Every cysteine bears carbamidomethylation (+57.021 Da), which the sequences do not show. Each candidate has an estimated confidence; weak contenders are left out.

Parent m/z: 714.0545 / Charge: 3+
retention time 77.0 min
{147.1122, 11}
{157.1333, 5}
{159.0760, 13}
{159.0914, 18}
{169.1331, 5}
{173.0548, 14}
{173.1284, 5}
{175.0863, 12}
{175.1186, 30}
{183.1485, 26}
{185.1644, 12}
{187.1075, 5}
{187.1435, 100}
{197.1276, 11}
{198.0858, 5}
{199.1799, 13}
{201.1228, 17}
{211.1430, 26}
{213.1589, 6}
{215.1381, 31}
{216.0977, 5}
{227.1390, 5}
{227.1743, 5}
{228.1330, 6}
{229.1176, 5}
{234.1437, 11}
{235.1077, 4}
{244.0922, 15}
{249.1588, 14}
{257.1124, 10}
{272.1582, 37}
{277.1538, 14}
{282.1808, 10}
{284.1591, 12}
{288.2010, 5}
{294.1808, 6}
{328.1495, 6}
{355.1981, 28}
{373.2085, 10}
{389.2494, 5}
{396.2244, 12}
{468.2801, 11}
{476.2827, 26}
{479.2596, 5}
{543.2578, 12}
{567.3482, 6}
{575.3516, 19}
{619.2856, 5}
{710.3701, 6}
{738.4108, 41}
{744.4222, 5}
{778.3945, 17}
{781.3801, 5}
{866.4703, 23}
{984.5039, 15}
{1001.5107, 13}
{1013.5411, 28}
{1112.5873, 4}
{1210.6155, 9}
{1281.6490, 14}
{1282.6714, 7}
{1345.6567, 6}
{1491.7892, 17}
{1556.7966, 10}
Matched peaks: 175.1186 is y1 +R, 288.2010 is y2 +L, 389.2494 is y3 +T, 476.2827 is y4 +S, 575.3516 is y5 +V, 738.4108 is y6 +Y, 866.4703 is y7 +Q, 1013.5411 is y8 +F, 1345.6567 is y11 +ANM(ox), 778.3945 is y13(2+) +PL, 215.1381 is b2 +TI, 373.2085 is b4 +SA, 1210.6155 is y10-64, 1281.6490 is y11-64, 1491.7892 is y13-64, 197.1276 is b2-18, 284.1591 is b3-18, 355.1981 is b4-18, 468.2801 is b5-18, 567.3482 is b6-18, 187.1435 is a2, 159.0760 is internal-SA, 173.1284 is internal-IS-28, 183.1485 is internal-PL-28, 185.1644 is internal-LV-28, 187.1075 is internal-VS, 201.1228 is internal-IS, 211.1430 is internal-PL, 213.1589 is internal-LV, 272.1582 is internal-ISA, 282.1808 is internal-PLA, 396.2244 is internal-PLAN, 543.2578 is internal-PLANM(ox)
Likeliest peptide: TISALVPLANM(ox)FQYVSTLR
P(correct): 99%
Modifications: oxidation on M11
Formula: C97H158N24O28S
Theoretical neutral mass: 2139.1398 Da
Precursor error: +0.9 ppm
Protein match: Elongation factor G, mitochondrial (PHATRDRAFT_11189, B7FVU7)
Taxon: Phaeodactylum tricornutum
Neutral mass: 2139.142 Da

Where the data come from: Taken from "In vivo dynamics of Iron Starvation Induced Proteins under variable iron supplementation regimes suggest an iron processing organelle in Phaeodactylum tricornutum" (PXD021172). Sample species: Phaeodactylum tricornutum. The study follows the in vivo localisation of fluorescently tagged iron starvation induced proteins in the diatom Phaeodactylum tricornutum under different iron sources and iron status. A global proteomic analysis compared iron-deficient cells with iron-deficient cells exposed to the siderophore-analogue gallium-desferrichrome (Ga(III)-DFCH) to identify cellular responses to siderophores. Recorded for this sample: material: cells. The digestion used trypsin. Instrument of acquisition: Q Exactive Plus.